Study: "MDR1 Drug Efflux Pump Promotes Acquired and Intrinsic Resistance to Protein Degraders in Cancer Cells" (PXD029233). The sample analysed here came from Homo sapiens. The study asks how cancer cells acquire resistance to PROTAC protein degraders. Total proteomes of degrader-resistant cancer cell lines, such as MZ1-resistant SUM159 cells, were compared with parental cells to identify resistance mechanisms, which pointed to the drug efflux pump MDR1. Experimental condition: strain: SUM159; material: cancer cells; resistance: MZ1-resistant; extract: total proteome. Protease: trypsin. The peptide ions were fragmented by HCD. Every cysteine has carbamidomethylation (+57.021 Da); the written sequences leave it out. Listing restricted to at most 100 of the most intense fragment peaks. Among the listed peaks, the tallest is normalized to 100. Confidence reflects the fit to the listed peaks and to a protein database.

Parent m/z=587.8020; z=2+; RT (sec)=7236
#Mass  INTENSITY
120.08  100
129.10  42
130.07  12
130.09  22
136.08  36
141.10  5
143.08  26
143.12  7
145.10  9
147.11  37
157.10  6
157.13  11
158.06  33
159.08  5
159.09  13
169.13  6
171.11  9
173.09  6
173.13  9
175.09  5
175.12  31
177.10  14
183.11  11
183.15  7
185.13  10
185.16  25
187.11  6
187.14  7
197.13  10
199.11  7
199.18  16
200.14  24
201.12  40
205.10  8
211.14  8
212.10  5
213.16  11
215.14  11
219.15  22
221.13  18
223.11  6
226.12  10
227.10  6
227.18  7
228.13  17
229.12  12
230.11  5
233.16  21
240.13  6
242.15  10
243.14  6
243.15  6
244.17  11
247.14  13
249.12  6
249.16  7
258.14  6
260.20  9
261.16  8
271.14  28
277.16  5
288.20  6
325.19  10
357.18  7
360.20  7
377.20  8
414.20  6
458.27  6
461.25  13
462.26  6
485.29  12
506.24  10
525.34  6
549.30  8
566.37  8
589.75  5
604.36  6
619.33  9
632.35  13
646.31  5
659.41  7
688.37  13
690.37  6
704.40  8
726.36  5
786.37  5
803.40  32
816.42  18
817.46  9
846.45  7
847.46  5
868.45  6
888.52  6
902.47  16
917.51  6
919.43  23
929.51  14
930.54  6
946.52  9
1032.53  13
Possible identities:
1. AATAQNIM[Oxidation]NPK (50%)
Matched peaks: y1-H2O 129.10, y1-NH3 130.09, b2 143.08, y1 147.11, b3-H2O 226.12, y2 244.17, y9 1032.53